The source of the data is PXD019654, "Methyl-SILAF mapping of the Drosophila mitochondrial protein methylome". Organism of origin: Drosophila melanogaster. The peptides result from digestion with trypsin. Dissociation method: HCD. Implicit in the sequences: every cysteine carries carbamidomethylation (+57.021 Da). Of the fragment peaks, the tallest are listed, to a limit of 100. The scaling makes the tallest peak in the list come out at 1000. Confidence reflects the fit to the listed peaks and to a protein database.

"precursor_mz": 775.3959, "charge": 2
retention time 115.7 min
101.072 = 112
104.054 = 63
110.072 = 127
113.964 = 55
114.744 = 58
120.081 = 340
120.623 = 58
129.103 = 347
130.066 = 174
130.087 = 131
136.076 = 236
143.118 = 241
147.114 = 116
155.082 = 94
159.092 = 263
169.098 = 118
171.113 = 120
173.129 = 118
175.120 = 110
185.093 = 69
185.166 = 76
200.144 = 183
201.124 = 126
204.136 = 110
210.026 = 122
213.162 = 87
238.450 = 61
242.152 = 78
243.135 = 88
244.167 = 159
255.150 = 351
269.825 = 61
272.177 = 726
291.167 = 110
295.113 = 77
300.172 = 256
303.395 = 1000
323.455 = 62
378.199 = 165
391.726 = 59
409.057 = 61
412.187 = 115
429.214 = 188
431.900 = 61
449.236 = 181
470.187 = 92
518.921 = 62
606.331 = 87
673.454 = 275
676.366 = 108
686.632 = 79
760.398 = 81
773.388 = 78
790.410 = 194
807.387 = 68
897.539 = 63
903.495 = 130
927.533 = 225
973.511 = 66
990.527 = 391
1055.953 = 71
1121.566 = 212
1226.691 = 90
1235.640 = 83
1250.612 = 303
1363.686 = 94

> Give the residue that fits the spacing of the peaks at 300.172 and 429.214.
The gap is 129.042, which matches glutamate (E), residue mass 129.043.

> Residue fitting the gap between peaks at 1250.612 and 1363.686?
The step is 113.074; leucine or isoleucine (L/I) has residue mass 113.084 and matches it.

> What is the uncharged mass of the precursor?
1548.777 Da, found by subtracting 1.00728 from the m/z and multiplying the difference by 2.

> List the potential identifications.
WLEMSINNIASSGK [90%]

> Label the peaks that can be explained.
147.114 y1, 204.136 y2, 291.167 y3, 378.199 y4, 449.236 y5, 676.366 y7, 790.410 y8, 903.495 y9, 990.527 y10, 1121.566 y11, 1250.612 y12, 1363.686 y13, 300.172 b2, 429.214 b3, 129.103 y1-H2O, 130.087 y1-NH3, 773.388 y8-NH3, 272.177 a2, 104.054 M immonium, 159.092 W immonium